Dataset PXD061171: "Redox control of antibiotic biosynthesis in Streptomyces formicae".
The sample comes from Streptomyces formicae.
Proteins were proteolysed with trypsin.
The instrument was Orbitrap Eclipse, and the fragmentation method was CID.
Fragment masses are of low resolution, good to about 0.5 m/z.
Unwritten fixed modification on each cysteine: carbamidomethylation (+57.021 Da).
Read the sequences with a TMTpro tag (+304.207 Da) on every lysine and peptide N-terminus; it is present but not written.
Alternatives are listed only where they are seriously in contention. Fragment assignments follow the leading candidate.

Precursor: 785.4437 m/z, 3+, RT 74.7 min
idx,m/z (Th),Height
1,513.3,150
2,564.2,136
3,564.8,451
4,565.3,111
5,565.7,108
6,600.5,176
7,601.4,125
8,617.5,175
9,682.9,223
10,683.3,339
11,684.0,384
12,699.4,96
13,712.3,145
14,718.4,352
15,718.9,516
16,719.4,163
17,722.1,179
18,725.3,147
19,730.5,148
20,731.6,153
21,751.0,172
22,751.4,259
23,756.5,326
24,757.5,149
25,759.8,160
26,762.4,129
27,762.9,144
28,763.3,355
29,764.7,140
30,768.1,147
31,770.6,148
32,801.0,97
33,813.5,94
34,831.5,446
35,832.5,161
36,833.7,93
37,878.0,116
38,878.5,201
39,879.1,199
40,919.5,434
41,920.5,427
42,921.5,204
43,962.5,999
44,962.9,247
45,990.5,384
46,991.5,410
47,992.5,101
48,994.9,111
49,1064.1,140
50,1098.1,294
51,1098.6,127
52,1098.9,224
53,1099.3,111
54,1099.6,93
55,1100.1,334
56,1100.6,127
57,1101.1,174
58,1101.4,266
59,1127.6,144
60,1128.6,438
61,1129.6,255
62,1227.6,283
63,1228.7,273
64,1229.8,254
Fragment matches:
y5	513.3
y7	699.4
y8	756.5
y9	919.5
y10	990.5
y11	1127.6
y11++	564.8
y15++	762.9
b4	617.5
b5	730.5
b6	831.5
b9	1128.6
b10	1227.6
b11++	683.3
b12++	718.9
b15++	878.0
a9	1100.6
y8 iso1	757.5
b6 iso1	832.5
b9 iso1	1129.6
b10 iso1	1228.7
Likeliest peptide: GVGVLTPEAVHAYGVSGPIAR (0.99)
Elemental formula: C100[13C]7H173N27[15N]2O30
Theoretical neutral mass: 2353.3079 Da
Precursor mass error: +0.6 ppm
Share of listed intensity explained: 38%
Observed mass: 2353.309 Da
Order not shown by the fragments: G1-V4, P7-A9, G17-R21